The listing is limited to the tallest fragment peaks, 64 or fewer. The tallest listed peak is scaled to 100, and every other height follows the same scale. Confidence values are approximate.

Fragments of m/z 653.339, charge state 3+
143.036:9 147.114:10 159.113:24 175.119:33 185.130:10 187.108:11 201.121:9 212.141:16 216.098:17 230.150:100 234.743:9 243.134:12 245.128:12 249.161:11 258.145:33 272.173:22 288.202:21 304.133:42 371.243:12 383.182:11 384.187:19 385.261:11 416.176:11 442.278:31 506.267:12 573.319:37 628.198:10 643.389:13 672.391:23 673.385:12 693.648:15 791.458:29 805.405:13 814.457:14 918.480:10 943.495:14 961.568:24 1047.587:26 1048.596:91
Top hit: SVNTEAVSQVEAAVMAVPR
Confidence: 99%
Close rivals: none
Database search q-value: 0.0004; Protein match: KN motif and ankyrin repeat domains 1 (KANK1, F1N1B8); Neutral mass: 1956.995 Da
Annotation:
- a2, 159.113
- y1, 175.119
- b2, 187.108
- int. AVS, 258.145
- y2, 272.173
- y3, 371.243
- b4-18, 384.187
- int. NTEA, 416.176
- y4, 442.278
- y5, 573.319
- y6, 672.391
- y8, 814.457
- y9, 943.495

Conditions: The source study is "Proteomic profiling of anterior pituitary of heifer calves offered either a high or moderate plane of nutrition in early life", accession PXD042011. The sample originates from Bos taurus. Proteins were cut into peptides with trypsin. Mass spectrometer Q Exactive HF, fragmentation HCD.